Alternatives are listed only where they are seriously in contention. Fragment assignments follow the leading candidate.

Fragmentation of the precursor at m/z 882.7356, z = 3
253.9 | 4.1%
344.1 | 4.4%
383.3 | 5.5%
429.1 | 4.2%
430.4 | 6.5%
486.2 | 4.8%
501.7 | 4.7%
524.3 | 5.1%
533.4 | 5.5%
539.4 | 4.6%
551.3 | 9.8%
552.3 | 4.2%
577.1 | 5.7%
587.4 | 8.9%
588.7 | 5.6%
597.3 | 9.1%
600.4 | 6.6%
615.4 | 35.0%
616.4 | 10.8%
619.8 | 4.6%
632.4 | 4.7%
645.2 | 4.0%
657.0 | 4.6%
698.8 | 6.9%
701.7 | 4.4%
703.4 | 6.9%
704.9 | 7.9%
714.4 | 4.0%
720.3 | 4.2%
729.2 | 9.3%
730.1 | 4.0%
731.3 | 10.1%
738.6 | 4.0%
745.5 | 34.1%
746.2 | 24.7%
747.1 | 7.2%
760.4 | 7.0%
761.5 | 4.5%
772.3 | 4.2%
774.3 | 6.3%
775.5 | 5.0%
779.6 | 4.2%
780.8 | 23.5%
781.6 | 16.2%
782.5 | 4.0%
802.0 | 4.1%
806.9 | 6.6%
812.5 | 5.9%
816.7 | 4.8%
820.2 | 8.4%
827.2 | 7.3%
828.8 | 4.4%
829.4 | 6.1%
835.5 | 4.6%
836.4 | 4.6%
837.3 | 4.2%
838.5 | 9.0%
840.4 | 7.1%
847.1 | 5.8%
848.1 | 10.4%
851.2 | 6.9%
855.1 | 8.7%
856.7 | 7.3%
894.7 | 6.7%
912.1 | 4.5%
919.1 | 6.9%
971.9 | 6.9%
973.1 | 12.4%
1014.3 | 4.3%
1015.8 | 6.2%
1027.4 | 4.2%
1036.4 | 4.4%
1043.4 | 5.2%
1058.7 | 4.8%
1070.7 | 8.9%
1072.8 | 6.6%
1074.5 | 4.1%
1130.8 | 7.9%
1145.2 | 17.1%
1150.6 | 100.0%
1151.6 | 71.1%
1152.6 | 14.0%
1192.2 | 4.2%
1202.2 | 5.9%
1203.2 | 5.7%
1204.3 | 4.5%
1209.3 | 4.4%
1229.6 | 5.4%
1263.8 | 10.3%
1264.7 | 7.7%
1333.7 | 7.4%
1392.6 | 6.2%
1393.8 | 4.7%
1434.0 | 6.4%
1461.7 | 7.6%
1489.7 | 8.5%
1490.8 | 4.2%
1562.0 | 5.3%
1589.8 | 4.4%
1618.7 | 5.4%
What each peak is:
ion	m/z
y7	703.4
y8	774.3
y16++	838.5
b10	1070.7
b6-H2O	551.3
b6-H2O iso1	552.3
Candidate sequences: {"GAPLTEELC(+57.02)VEMEEGLNAGSEADPK": "probable"}
Modified residues: carbamidomethylation on C9 | Chemical formula: C109H176N28O44S2 | Cleavages seen: 4 of 24 | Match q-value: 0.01 | Taxon: Trypanosoma cruzi

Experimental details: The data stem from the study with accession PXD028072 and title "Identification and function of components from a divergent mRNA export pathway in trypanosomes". The material is from Trypanosoma cruzi Dm28c. Sample details: strain: Dm28c; genotype: wild type. Enzyme used for proteolysis: trypsin. Data were collected on LTQ Orbitrap XL ETD. MS2 resolution: low (0.5 m/z tolerance).